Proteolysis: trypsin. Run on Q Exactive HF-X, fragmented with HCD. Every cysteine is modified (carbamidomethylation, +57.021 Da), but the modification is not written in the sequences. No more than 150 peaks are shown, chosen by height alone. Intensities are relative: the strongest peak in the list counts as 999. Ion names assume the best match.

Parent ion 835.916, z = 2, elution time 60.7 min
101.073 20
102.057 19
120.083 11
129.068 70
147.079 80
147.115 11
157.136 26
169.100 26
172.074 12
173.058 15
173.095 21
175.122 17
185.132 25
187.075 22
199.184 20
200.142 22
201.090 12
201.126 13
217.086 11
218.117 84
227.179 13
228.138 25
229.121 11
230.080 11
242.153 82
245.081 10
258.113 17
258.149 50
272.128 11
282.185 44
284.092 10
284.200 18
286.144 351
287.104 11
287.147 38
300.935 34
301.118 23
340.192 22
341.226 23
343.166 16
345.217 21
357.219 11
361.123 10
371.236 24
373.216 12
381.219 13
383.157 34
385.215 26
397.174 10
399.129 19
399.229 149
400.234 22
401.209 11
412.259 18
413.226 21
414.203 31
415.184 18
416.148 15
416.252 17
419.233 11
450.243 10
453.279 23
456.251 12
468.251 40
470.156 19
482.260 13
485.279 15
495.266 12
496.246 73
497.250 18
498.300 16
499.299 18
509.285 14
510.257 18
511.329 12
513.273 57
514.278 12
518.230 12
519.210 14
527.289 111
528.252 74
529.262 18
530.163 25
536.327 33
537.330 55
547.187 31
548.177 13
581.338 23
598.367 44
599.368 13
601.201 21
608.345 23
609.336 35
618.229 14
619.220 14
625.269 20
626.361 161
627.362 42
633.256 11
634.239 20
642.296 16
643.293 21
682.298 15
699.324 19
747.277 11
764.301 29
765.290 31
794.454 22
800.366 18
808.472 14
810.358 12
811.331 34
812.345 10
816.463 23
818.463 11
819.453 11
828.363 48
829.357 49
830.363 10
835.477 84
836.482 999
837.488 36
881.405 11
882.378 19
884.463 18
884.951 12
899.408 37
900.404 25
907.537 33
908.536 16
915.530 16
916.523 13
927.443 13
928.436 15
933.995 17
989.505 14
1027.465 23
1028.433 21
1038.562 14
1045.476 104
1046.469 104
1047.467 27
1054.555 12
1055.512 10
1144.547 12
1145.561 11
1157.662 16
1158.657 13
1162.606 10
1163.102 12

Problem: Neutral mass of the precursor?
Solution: (m/z − 1.00728) × 2 = 1669.817 Da.

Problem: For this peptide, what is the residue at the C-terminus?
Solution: A = alanine.

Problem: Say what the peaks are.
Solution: 147.079 = y_2; 218.117 = y_3; 518.230 = y_6; 633.256 = y_7; 764.301 = y_8; 1045.476 = y_11; 1144.547 = y_12; 173.058 = b_2; 286.144 = b_3; 399.229 = b_4; 527.289 = b_5; 626.361 = b_6; 794.454 = b_8; 907.537 = b_9; 129.068 = y_2-H2O; 747.277 = y_8-NH3; 1027.465 = y_11-H2O; 381.219 = b_4-H2O; 608.345 = b_6-H2O; 609.336 = b_6-NH3; 258.149 = a_3; 371.236 = a_4; 598.367 = a_6; 258.113 = internal GEA; 282.185 = internal PAI; 284.200 = internal GLI; 287.104 = internal DNG; 301.118 = internal NGE; 361.123 = internal MDN; 412.259 = internal GLIQ; 413.226 = internal PAIM; 416.148 = internal DNGE; 528.252 = internal PAIMD; 642.296 = internal PAIMDN; 101.073 = Q immonium; 102.057 = E immonium; 287.147 = b_3 M+1; 400.234 = b_4 M+1; 599.368 = a_6 M+1; 627.362 = b_6 M+1; 908.536 = b_9 M+1

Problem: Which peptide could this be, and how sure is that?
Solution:
- DGLIQVPAIMDNGEAGA - 99%